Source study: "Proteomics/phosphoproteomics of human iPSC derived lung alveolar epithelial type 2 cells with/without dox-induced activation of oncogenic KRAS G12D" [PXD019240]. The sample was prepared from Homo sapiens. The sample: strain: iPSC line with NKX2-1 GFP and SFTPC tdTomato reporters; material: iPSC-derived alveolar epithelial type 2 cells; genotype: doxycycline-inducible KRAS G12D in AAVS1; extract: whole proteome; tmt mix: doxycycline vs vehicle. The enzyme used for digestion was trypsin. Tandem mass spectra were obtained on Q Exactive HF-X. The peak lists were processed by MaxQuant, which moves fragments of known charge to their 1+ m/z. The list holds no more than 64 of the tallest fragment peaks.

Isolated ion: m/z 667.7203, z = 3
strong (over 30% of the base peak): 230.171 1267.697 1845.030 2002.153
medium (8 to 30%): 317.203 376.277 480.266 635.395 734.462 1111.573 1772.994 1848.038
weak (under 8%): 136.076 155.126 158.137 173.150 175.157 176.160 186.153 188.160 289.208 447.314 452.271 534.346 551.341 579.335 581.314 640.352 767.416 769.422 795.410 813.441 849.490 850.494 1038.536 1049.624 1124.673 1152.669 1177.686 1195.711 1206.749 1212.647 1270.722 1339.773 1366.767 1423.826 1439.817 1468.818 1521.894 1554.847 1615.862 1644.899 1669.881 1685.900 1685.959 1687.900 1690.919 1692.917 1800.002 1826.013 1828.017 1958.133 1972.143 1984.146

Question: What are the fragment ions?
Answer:
230.171 → intact tag
1267.697 → b7
480.266 → b2
376.277 → y1
734.462 → y5
317.203 → b1
635.395 → y4
534.346 → y3
579.335 → b3
1366.767 → b8
1521.894 → y10
1206.749 → y7
447.314 → y2
795.410 → b5
452.271 → a2
289.208 → a1
1554.847 → b10
551.341 → a3
1152.669 → b6
849.490 → y6
136.076 → imm Y
767.416 → a5
1124.673 → a6
813.441 → b11^2

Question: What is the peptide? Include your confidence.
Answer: (+229.16)-SYVSEK(+229.16)DVTSAK(+229.16) - 99%

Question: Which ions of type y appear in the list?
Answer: y1, y2, y3, y4, y5, y6, y7 and y10.

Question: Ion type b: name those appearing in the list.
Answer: b1, b2, b3, b5, b6, b7, b8, b10 and b11.